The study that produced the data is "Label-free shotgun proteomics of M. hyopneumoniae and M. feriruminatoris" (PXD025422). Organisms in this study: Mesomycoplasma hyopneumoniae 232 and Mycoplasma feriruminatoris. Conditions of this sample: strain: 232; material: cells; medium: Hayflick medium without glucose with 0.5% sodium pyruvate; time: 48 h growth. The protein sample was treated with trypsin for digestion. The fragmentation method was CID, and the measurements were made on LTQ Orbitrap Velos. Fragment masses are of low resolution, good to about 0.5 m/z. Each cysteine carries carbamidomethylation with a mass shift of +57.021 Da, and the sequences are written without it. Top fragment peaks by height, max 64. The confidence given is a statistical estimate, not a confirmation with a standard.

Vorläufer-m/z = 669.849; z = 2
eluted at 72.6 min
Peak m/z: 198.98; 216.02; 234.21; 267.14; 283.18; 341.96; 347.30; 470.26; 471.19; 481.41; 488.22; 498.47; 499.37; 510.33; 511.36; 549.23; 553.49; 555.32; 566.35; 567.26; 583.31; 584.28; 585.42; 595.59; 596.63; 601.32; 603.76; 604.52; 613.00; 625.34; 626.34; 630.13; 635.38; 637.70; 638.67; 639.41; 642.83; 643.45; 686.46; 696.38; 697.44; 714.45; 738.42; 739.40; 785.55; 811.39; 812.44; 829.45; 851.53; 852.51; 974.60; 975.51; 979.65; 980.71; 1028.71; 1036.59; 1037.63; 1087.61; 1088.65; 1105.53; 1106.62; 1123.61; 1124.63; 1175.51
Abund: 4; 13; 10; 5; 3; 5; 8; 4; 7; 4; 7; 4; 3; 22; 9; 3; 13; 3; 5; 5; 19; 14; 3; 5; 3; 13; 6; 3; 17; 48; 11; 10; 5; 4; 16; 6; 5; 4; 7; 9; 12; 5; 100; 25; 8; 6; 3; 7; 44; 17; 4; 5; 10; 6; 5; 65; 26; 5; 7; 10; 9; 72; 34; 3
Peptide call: NTSGQILDYISK 99%
Mods: none
Share of listed intensity explained: 82%
Backbone bonds with an ion: 10 of 11
From protein: transketolase (tktA, Q600M4)
Neutral mass: 1337.683 Da
Order not shown by the fragments: S11-K12
Ions assigned:
738.42 y(6)
1123.61 y(10)
1036.59 y(9)
625.34 y(5)
851.53 y(7)
1124.63 y(10) M+1
1037.63 y(9) M+1
739.40 y(6) M+1
510.33 y(4)
583.31 b(6)-H2O
613.00 y(11)^2
852.51 y(7) M+1
216.02 b(2)
553.49 y(10)-H2O^2
601.32 b(6)
697.44 b(7)-NH3
626.34 y(5) M+1
979.65 y(8)
1105.53 b(10)
234.21 y(2)
511.36 y(4) M+1
696.38 b(7)-H2O
347.30 y(3)
1088.65 b(10)-NH3
686.46 a(7)
488.22 b(5)
471.19 b(5)-NH3
829.45 b(8)
811.39 b(8)-H2O
980.71 y(8) M+1
1087.61 b(10)-H2O
714.45 b(7)
975.51 b(9)-NH3
470.26 b(5)-H2O
974.60 b(9)-H2O
1175.51 b(11)-NH3